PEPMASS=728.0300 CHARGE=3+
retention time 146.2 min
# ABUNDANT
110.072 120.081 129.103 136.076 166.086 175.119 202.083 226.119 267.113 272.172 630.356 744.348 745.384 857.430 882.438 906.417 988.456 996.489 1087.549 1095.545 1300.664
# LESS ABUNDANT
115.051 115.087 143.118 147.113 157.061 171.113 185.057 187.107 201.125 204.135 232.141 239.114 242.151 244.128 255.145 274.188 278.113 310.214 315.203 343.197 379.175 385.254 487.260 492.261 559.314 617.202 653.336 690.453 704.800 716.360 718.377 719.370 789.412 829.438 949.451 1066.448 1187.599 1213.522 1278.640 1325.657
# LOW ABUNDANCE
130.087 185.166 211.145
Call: (+43.01)-RLSSPC(+57.02)IMVVNHDASSIPR
Estimated confidence: 0.90
Modifications: carbamylation on the N-terminus and carbamidomethylation on C6; Precursor error: -4.6 ppm; Matched intensity: 52%; From protein: RNA cytosine C(5)-methyltransferase NSUN2 (NSUN2, Q08J23); Organism: Homo sapiens; Order not fixed by the main ion series: R1-S4, P5-C6
Annotation: 110.072 imm H, 175.119 y1, 201.125 internal LS, 211.145 internal IP, 255.145 y2-17, 272.172 y2, 385.254 y3, 487.260 b4, 559.314 y5, 630.356 y6, 719.370 b12^2, 744.348 b6, 745.384 y7, 829.438 a7, 857.430 b7, 882.438 y8, 988.456 b8, 996.489 y9, 1087.549 b9, 1095.545 y10, 1300.664 b11, 1325.657 y12

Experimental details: The sample was prepared from Homo sapiens. Conditions of this sample: strain: HEK293T; material: cells; method: Q Exactive, data-dependent MS/MS. The protease used was trypsin. The spectra were recorded with HCD fragmentation.